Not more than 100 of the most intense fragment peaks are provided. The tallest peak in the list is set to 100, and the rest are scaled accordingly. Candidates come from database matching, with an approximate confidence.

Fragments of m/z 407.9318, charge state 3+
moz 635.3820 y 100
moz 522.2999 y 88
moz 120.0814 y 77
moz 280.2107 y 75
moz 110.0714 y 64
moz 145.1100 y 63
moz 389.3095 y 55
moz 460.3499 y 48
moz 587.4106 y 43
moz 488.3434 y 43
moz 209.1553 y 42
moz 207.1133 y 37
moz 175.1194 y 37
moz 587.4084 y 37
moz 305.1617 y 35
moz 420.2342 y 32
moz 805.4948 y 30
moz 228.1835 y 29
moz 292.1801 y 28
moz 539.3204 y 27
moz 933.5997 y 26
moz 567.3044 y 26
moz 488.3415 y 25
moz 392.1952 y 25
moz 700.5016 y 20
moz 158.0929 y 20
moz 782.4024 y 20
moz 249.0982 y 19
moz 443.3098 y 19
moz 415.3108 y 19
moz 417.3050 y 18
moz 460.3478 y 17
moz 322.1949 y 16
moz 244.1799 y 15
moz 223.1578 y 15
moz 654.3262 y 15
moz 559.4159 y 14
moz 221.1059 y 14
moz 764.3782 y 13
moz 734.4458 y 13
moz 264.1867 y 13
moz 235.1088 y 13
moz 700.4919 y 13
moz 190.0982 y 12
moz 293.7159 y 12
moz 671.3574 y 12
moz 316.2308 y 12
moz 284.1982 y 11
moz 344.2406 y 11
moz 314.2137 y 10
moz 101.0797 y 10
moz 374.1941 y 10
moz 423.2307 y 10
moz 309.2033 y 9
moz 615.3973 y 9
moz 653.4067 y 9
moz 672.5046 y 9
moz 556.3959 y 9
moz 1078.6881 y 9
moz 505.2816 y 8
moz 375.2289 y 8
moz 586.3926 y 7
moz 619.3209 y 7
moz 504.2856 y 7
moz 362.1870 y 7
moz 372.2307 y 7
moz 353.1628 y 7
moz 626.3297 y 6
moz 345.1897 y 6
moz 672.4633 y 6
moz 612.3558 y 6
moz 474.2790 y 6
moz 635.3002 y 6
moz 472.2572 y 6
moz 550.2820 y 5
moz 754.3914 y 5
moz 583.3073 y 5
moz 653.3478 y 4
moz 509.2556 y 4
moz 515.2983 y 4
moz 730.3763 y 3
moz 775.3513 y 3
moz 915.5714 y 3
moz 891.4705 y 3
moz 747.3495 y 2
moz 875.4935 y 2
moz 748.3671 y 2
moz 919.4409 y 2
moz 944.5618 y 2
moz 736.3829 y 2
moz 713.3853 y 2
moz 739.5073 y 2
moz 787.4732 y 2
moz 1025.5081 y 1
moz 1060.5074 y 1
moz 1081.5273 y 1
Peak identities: 175.1194 (y1 +R), 522.2999 (y4 +LSF), 635.3820 (y5 +L), 734.4458 (y6 +V), 805.4948 (y7 +A), 417.3050 (b1 +[iTRAQ4plex]-K[iTRAQ4plex]), 209.1553 (b1²⁺), 488.3434 (b2 +A), 587.4106 (b3 +V), 700.4919 (b4 +L), 158.0929 (y1-NH3), 305.1617 (y2-NH3), 392.1952 (y3-NH3), 504.2856 (y4-H2O), 505.2816 (y4-NH3), 787.4732 (y7-H2O), 389.3095 (a1), 460.3478 (a2), 559.4159 (a3), 284.1982 (int(AVL)), 120.0814 (imm(F)), 145.1100 (intact tag)
Proposed sequence: [iTRAQ4plex]-K[iTRAQ4plex]AVLLSFR, firm
Monoisotopic mass: 1220.7849 Da; Precursor mass error: -9.2 ppm; Backbone bonds with an ion: 5 of 7; Source protein: 2,3,4,5-tetrahydropyridine-2,6-dicarboxylate N-succinyltransferase (dapD, A0A2W1K3Z8); Position in protein: 62-69; Species: Acidithiobacillus ferrooxidans

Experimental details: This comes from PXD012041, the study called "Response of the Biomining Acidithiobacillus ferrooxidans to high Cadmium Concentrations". Species of origin: Acidithiobacillus ferrooxidans ATCC 53993. Experimental condition: strain: ATCC 53993; material: cells; itraq mix: control (114), adapted to 100 mM CdSO4 (115), 60 min shock in 75 mM CdSO4 (116). Proteins were digested with trypsin. Source instrument: TripleTOF 5600.